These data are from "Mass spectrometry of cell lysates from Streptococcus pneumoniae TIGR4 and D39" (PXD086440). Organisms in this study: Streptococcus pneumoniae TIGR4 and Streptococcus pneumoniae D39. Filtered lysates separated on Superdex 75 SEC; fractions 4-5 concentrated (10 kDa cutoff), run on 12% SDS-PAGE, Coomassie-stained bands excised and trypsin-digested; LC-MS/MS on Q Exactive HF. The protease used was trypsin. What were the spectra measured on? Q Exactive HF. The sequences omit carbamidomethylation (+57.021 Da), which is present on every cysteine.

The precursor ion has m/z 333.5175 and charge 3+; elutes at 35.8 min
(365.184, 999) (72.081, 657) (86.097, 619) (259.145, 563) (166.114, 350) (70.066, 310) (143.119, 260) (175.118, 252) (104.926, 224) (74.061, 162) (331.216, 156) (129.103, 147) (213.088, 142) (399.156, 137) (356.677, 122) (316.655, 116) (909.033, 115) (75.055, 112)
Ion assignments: y1 at 175.118; y2 at 331.216; y2++ at 166.114; y4++ at 259.145; y5++ at 316.655; y6++ at 365.184; y6-NH3++ at 356.677; a2 at 129.103; imm(P) at 70.066; imm(V) at 72.081; imm(L/I) at 86.097
Call: VGIPDADRR - very strong
Monoisotopic mass: 997.5305 Da | Precursor mass error: +0.2 ppm | Explained intensity: 79% | Bonds covered: 5 of 8 | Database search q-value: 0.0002 | Taxon: Streptococcus pneumoniae | Order not shown by the fragments: V1-I3, A6-D7